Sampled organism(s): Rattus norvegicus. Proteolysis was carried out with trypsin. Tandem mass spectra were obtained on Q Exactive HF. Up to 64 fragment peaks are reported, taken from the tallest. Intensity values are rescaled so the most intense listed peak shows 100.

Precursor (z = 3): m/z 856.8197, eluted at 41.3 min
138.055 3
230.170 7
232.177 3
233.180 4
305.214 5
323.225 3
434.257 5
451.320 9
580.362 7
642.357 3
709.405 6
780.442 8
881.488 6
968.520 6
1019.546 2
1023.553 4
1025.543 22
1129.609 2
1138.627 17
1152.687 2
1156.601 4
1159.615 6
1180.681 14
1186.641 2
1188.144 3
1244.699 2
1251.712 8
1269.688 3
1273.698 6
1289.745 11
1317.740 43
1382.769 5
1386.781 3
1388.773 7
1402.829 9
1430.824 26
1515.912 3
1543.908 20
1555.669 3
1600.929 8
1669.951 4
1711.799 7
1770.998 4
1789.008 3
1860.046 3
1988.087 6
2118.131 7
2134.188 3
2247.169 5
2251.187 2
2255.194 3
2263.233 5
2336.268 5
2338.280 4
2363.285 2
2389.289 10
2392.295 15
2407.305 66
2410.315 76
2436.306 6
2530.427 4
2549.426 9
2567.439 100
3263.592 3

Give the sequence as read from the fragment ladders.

The precursor at m/z 856.8197 with charge 3+ has a neutral mass of 2567.437 Da.

The y ladder begins at 19.018 (water plus a proton) and is read from the C-terminus:
y1 451.320: +432.302 = K(+304.21)
y2 580.362: +129.042 = E
y3 709.405: +129.043 = E
y4 780.442: +71.037 = A
y5 881.488: +101.046 = T
y6 968.520: +87.032 = S
y7 1025.543: +57.023 = G
y8 1138.627: +113.084 = L/I
y9 1251.712: +113.085 = L/I
y10 1388.773: +137.061 = H
Interval from the last y ion to the full peptide (MH+): 1179.67 = a gap, left open

b series | from N-terminus | start H+ (1.007):
b1 434.257: +433.250 = E with the terminal +304.21
b(n) 1180.681: +746.424 = a gap, left open
b(n) 1317.740: +137.059 = H
b(n) 1430.824: +113.084 = L/I
b(n) 1543.908: +113.084 = L/I
b(n) 1600.929: +57.021 = G
b(n) 1789.008: +188.079 = possibly G + M, or S + T (order not shown)
b(n) 1860.046: +71.038 = A
b(n) 2118.131: +258.085 = a gap consistent with E + E
Subtract the last b ion from the whole peptide (MH+, less water): 432.30 = K(+304.21)

Sequence with mass gaps: [+304.2071]-E{746.424}HLLGSTAEEK[+304.2071]. Any L could be I.

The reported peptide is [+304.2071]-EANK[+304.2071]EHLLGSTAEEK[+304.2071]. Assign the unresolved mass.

Gap 746.424 -> ANK[+304.2071]E (746.425)
Total: 2567.438 Da calculated, 2567.437 Da from the precursor.

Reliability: 99%
Ions assigned:
1317.740	b6
1430.824	b7
1025.543	y7
1543.908	b8
1138.627	y8
1180.681	b5
1289.745	a6
1402.829	a7
451.320	y1
1600.929	b9
1251.712	y9
780.442	y4
1388.773	y10
580.362	y2
2118.131	b14
709.405	y3
881.488	y5
968.520	y6
434.257	b1
305.214	tag ion
1669.951	b10-H2O
1770.998	b11-H2O
1515.912	a8
1789.008	b11
1860.046	b12
1152.687	a5